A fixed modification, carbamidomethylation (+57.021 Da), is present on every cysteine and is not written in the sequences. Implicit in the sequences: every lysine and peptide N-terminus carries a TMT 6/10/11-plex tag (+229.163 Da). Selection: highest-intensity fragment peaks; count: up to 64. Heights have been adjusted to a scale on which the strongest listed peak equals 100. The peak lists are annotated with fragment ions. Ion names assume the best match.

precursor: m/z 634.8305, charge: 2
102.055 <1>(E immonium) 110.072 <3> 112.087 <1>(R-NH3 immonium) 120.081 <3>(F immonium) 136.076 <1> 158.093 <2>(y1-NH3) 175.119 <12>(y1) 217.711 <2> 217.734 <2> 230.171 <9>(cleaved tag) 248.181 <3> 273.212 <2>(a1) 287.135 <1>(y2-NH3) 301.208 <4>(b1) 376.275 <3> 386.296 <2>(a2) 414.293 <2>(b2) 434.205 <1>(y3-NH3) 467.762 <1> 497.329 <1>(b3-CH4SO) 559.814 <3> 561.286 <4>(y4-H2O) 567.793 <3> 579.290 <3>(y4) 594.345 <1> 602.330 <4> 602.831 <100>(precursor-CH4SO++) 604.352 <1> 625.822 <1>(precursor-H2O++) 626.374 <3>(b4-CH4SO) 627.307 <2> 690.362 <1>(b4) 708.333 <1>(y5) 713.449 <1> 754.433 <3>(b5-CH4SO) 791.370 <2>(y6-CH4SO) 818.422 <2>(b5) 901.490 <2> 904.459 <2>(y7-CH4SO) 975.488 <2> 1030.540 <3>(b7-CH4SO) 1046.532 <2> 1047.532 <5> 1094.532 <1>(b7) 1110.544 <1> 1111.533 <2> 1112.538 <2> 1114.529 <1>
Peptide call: ALM(ox)EQFER (99%)
Formula: C52[13C]4H90N13[15N]O17S; Calculated monoisotopic mass: 1267.6434 Da; Intensity explained: 78%; Cleavages seen: 6 of 7; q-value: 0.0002; From protein: Threonine synthase-like 2 (Thnsl2, Q5M7T9); Species: Rattus norvegicus

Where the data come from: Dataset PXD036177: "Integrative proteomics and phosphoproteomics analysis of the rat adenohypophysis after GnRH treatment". The analysed material came from Rattus norvegicus. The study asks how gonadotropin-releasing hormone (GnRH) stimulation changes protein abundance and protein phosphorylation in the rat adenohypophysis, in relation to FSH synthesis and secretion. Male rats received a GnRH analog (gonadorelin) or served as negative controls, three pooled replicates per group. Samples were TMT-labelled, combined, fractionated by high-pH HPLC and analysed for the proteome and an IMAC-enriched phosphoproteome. Sample conditions: material: adenohypophysis; multiplexed conditions: negative control and GnRH (gonadorelin) treated. Enzyme used for proteolysis: trypsin. Spectra were acquired by HCD fragmentation; the instrument was Q Exactive HF.